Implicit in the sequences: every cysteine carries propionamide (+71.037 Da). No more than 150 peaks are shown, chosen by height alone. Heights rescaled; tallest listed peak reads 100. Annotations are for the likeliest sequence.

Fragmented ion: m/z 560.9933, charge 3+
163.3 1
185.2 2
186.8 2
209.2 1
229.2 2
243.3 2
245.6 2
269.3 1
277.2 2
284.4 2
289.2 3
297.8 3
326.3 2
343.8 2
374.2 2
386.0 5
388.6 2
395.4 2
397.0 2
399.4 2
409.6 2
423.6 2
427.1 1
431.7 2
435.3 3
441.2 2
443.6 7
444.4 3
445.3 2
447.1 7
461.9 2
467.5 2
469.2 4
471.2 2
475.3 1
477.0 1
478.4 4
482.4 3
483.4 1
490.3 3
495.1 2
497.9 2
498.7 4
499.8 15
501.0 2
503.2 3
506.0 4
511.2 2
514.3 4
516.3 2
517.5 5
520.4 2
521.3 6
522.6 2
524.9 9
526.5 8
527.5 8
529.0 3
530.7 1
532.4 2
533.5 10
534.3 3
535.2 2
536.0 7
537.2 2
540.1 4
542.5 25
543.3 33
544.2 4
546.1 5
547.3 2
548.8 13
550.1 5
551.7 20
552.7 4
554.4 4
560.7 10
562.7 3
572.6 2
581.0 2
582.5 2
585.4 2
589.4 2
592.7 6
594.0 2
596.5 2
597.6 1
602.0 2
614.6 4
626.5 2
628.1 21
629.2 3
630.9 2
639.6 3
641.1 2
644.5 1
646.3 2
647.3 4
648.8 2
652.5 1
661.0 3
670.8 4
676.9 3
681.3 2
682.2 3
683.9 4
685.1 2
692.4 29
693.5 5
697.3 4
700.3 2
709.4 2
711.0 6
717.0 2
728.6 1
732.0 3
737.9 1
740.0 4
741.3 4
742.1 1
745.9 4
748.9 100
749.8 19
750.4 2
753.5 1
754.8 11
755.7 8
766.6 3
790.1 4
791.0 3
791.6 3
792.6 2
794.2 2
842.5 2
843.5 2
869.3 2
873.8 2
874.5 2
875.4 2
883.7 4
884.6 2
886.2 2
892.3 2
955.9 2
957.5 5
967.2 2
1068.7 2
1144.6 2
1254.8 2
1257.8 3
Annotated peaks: 185.2 [b2] | 499.8 [y8^2+ or y13^3+] | 628.1 [y11^2+] | 692.4 [y12^2+] | 748.9 [y13^2+] | 883.7 [y7] | 884.6 [y7 isotope]
Best match: ALLEADANLRPELKK - 0.99
Monoisotopic mass: 1679.9570 Da
Precursor error: +0.6 ppm
Backbone bonds with an ion: 4 of 14
Species: Eubacterium maltosivorans
Measured neutral mass: 1679.958 Da

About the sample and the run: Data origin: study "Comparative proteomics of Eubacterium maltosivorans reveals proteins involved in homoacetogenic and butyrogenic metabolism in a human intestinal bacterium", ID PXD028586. The specimen is from Eubacterium maltosivorans. Experimental condition: material: cells; time: late exponential phase. The peptides result from digestion with trypsin. MS/MS on LTQ Orbitrap, fragmentation by CID. Expect fragment mass errors of up to 0.5 m/z.